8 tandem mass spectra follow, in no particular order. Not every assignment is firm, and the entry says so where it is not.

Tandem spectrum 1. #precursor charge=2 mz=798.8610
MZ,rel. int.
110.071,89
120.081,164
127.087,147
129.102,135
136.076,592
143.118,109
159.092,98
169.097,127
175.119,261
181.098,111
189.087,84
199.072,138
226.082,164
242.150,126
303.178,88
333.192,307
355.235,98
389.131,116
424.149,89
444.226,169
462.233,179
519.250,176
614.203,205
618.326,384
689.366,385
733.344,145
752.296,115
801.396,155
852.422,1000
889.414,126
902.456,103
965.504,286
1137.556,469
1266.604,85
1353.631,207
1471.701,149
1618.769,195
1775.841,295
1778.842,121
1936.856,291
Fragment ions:
- 333.192: y2 +WK
- 462.233: y3 +E
- 618.326: y5 +GV
- 689.366: y6 +A
- 852.422: y7 +Y
- 965.504: y8 +I
- 1137.556: y9 +D[Carbamidomethyl]
- 1266.604: y10 +E
- 1353.631: y11 +S
- 129.102: y1-H2O
- 444.226: y3-H2O
- 226.082: b2-H2O
- 614.203: b5-H2O
- 389.131: internal SED[Carbamidomethyl]
- 136.076: Y immonium
- 159.092: W immonium
Rank 1: ENSED[Carbamidomethyl]IYAGVEWK, 0.75 / another sequence or form, 0.25

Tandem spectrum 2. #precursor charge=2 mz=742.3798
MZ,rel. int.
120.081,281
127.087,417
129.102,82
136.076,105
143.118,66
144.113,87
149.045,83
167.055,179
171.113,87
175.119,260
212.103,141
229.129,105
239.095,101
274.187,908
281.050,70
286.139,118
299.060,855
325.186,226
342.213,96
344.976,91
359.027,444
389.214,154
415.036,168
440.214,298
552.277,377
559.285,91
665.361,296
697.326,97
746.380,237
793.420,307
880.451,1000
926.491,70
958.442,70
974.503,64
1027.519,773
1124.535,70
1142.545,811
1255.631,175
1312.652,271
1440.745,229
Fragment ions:
- 175.119: y1 +R
- 274.187: y2 +V
- 389.214: y3 +D
- 552.277: y4 +Y
- 665.361: y5 +I
- 793.420: y6 +Q
- 880.451: y7 +S
- 1027.519: y8 +F
- 1142.545: y9 +D
- 1255.631: y10 +L
- 1312.652: y11 +G
- 229.129: b2 +K[Carbamyl]G
- 342.213: b3 +L
- 1124.535: y9-H2O
- 212.103: b2-NH3
- 325.186: b3-NH3
- 440.214: b4-NH3
- 144.113: a1
- 143.118: internal GL-CO
- 171.113: internal GL
- 286.139: internal GLD
- 120.081: F immonium
- 136.076: Y immonium
Rank 1: K[Carbamyl]GLDFSQIYDVR, 0.80 / [Carbamyl]-KGLDFSQIYDVR, 0.10
The doubt is over which residue is modified.

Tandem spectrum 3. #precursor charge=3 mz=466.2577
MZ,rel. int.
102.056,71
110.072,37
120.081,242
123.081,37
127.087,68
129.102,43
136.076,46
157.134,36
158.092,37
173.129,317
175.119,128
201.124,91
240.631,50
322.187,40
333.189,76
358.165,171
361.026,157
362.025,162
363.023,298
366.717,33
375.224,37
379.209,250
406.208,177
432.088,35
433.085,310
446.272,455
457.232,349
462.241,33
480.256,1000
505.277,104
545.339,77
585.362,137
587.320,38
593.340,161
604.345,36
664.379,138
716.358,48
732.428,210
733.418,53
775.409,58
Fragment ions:
- 175.119: y1 +R
- 322.187: y2 +F
- 379.209: y3 +G
- 480.256: y4 +T
- 240.631: y4 2+
- 593.340: y5 +I
- 664.379: y6 +A
- 406.208: b3 +AYK[Carbamyl]
- 505.277: b4 +V
- 604.345: b5 +V
- 158.092: y1-NH3
- 462.241: y4-H2O
- 775.409: y7-H2O
- 587.320: b5-NH3
- 716.358: b6-NH3
- 102.056: E immonium
- 120.081: F immonium
- 136.076: Y immonium
Rank 1: AYK[Carbamyl]VVEAITGFR, 0.75 / [Carbamyl]-AYKVVEAITGFR, 0.10
The doubt is over which residue is modified.
Source protein: NADH-quinone oxidoreductase subunit C/D (nuoC, Q9I0J9)

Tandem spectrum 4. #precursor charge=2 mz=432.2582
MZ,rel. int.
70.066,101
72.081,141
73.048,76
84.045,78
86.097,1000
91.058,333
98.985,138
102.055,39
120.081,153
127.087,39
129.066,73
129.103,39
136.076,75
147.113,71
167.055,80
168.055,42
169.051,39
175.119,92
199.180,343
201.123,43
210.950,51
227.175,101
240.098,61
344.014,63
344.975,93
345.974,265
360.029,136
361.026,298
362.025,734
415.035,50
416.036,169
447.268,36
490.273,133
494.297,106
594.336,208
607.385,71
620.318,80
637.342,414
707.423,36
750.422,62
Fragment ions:
- 175.119: y1 +R
- 490.273: y4 +SGK[Carbamyl]
- 637.342: y5 +F
- 750.422: y6 +L
- 227.175: b2 +IL
- 620.318: y5-NH3
- 199.180: a2
- 86.097: L/I immonium
- 120.081: F immonium
Rank 1: ILFSGK[Carbamyl]R, 0.75 / ILNKYGR, 0.10
More than one sequence is compatible with the scan.

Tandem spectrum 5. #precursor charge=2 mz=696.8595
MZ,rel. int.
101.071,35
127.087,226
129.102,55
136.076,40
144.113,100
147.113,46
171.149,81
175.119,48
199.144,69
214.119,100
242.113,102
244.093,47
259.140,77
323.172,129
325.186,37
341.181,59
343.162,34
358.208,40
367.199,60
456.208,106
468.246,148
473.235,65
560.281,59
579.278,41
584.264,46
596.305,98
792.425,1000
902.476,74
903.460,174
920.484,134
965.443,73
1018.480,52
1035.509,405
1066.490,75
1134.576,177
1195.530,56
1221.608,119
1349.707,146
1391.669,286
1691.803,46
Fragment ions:
- 147.113: y1 +K
- 367.199: y3 +GY
- 468.246: y4 +T
- 596.305: y5 +Q
- 792.425: y7 +PV
- 920.484: y8 +Q
- 1035.509: y9 +D
- 1134.576: y10 +V
- 1221.608: y11 +S
- 259.140: b2 +K[Carbamyl]S
- 358.208: b3 +V
- 473.235: b4 +D
- 129.102: y1-H2O
- 579.278: y5-NH3
- 902.476: y8-H2O
- 903.460: y8-NH3
- 1018.480: y9-NH3
- 242.113: b2-NH3
- 341.181: b3-NH3
- 456.208: b4-NH3
- 584.264: b5-NH3
- 144.113: a1
- 244.093: internal DQ
- 325.186: internal QPV
- 343.162: internal VDQ
- 101.071: Q immonium
- 136.076: Y immonium
Rank 1: K[Carbamyl]SVDQPVQTGYK, 0.65 / [Carbamyl]-KSVDQPVQTGYK, 0.25
The doubt is over which residue is modified.
Source protein: ATP synthase subunit alpha (atpA, Q9HT18)

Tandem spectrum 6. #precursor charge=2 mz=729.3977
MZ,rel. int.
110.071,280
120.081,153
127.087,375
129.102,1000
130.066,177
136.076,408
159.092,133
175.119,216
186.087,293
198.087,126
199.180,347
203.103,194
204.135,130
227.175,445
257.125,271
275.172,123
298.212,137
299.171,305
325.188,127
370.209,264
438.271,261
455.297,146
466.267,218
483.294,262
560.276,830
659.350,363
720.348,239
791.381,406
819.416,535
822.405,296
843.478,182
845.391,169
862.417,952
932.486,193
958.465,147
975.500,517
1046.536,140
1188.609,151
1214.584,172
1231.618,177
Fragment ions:
- 204.135: y2 +GK
- 275.172: y3 +A
- 720.348: y6 +C[Carbamidomethyl]NK[Carbamyl]
- 791.381: y7 +A
- 862.417: y8 +A
- 975.500: y9 +I
- 1046.536: y10 +A
- 1231.618: y12 +AN
- 227.175: b2 +LL
- 298.212: b3 +A
- 483.294: b5 +NA
- 129.102: y1-H2O
- 845.391: y8-NH3
- 958.465: y9-NH3
- 1214.584: y12-NH3
- 466.267: b5-NH3
- 199.180: a2
- 455.297: a5
- 257.125: internal ANA
- 299.171: internal LAN
- 370.209: internal LANA
Rank 1: LLANAIAAC[Carbamidomethyl]NK[Carbamyl]AGK, 0.90
Source protein: Phosphoenolpyruvate synthase (ppsA, Q02KR1)

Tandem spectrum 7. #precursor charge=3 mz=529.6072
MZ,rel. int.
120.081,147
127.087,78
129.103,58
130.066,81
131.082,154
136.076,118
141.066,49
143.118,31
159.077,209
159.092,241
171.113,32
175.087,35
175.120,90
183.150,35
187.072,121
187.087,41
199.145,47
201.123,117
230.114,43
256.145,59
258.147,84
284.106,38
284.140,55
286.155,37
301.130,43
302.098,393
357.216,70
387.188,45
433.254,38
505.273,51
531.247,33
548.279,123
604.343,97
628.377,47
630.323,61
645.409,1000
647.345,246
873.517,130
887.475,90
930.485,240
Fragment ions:
- 175.120: y1 +R
- 433.254: y3 +K[Carbamyl]S
- 548.279: y4 +D
- 647.345: y5 +V
- 930.485: y7 +PW
- 159.077: b2 +SA
- 258.147: b3 +V
- 357.216: b4 +V
- 630.323: y5-NH3
- 141.066: b2-H2O
- 131.082: a2
- 159.092: W immonium
Rank 1: SAVVWNPWVDK[Carbamyl]SR, 0.90

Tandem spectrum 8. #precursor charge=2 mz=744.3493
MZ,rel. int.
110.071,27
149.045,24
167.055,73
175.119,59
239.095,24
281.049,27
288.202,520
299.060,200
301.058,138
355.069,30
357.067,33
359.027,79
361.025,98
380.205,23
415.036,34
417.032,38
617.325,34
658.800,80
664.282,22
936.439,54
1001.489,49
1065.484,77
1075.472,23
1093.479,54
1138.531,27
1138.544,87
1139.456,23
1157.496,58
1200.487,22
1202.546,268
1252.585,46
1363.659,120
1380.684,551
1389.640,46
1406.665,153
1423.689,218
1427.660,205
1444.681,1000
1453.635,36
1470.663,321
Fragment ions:
- 175.119: y1 +R
- 288.202: y2 +L
- 936.439: y7
- 1065.484: y8 +E
- 1202.546: y9 +H
- 658.800: y10 2+ +N
- 1200.487: b9
- 1001.489: y8-CH4SO
- 1138.544: y9-CH4SO
- 1252.585: y10-CH4SO
- 110.071: H immonium
Rank 1: K[Carbamyl]NHEEEM[Oxidation]KDLR, 0.90
Source protein: Keratin, type I cytoskeletal 10 (KRT10, P13645)

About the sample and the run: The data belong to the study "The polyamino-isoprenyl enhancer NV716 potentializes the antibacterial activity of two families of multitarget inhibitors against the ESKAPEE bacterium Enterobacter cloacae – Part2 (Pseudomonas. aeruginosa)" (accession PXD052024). The sample was taken from Pseudomonas aeruginosa BWHPSA046. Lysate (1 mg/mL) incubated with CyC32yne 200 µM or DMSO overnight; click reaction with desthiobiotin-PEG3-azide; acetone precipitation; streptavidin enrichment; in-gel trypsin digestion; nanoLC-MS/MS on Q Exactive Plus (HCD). The peptides result from digestion with trypsin. The instrument was Q Exactive Plus. Where isotope peaks gave a fragment's charge, it was converted to its singly charged m/z.